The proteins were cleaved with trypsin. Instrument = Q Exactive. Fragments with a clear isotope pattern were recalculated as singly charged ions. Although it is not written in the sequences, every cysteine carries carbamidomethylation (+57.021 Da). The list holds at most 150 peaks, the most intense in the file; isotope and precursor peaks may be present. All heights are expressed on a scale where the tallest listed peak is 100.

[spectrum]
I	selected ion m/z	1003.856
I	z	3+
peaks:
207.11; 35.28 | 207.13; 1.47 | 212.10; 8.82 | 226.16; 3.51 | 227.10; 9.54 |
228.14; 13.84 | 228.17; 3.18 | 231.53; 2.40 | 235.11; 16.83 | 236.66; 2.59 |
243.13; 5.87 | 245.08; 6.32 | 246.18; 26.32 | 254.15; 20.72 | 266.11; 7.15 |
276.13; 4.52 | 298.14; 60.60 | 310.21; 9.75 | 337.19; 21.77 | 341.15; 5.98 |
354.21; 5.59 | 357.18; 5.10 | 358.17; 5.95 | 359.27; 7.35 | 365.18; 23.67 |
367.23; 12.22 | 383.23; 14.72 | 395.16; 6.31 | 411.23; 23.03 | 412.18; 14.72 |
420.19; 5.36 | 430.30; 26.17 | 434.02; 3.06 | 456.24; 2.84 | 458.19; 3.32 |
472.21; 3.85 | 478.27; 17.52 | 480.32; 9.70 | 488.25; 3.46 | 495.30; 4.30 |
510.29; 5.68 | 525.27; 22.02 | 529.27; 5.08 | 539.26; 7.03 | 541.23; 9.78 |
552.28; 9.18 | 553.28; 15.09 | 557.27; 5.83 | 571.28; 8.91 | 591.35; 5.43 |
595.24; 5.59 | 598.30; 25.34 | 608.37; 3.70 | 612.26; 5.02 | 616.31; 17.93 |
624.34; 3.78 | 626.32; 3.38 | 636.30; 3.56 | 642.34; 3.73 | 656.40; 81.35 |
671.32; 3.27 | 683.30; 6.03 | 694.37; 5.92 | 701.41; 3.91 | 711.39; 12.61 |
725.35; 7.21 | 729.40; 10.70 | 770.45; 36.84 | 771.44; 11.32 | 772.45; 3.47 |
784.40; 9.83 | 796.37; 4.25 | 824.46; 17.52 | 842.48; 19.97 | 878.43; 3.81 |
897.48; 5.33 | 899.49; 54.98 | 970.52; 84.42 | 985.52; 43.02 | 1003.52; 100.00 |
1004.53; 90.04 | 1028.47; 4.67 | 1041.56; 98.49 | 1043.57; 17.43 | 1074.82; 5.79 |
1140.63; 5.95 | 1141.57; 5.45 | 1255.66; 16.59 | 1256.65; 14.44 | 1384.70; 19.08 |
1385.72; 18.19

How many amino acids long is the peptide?
30 residues.

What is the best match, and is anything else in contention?
SFQGPVLIGSAQGGVNIEDVAAENPEAIVK
Confidence in the match: 99%
Other contenders: none found

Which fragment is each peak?
a2 (207.11), int. NP (212.10), int. PE (227.10), int. NI (228.14), y2-H2O (228.17), b2 (235.11), int. IE (243.13), int. ED (245.08), y2 (246.18), int. GPV (254.15), int. FQ (276.13), int. PEA (298.14), int. PVL (310.21), int. ENP (341.15), int. NIE (357.18), y3 (359.27), int. GPVL (367.23), int. PEAI (411.23), int. AENP (412.18), b4 (420.19), y4 (430.30), int. PVLIG (480.32), int. PEAIV (510.29), b6-H2O (598.30), b6 (616.31), y6 (656.40), b7-H2O (711.39), b7 (729.40), y7 (770.45), b8-H2O (824.46), b8 (842.48), y9 (970.52), y10 (1041.56), y11 (1140.63), y12 (1255.66), y13 (1384.70)